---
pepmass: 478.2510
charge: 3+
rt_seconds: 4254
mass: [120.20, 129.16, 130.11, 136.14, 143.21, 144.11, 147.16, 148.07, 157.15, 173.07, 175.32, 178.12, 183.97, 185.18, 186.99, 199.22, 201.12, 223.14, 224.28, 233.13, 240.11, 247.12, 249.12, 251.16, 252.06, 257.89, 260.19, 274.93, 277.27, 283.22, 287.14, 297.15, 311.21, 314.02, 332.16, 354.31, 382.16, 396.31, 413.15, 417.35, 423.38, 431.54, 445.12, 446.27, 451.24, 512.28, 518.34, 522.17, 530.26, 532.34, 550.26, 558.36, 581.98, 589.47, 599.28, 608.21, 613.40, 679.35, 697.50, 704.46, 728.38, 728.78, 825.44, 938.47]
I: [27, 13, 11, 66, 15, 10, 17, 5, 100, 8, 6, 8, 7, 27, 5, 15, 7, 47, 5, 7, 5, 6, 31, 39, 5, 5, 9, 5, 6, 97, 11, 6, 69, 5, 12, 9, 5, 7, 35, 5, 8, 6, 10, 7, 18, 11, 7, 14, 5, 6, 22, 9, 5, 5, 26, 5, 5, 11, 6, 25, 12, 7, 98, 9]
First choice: AIFYIPESHVEK
Assignment confidence: 0.99
Mass error: -6.0 ppm
Explained intensity: 41%
Cleavages seen: 8 of 11
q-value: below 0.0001
Taxon: Prymnesium parvum
Measured neutral mass: 1431.731 Da
Residues whose order the peaks leave open: A1-I2, H9-E11
Fragment annotation: 120.20 [immonium F], 129.16 [y1-H2O], 136.14 [immonium Y], 147.16 [y1], 157.15 [a2], 185.18 [b2], 332.16 [b3], 413.15 [y7 2+], 512.28 [y4], 599.28 [y5], 728.38 [y6], 825.44 [y7], 938.47 [y8]

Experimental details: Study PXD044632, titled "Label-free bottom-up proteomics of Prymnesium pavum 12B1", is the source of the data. The sample material stems from Prymnesium parvum. Conditions of this sample: strain: 12B1; material: lyophilized cell pellet; extract: tryptic peptides (urea/SDS lysate). The digestion used trypsin. Instrument: Orbitrap Fusion, HCD. Fragments were measured at unit resolution, so match them within 0.5 m/z.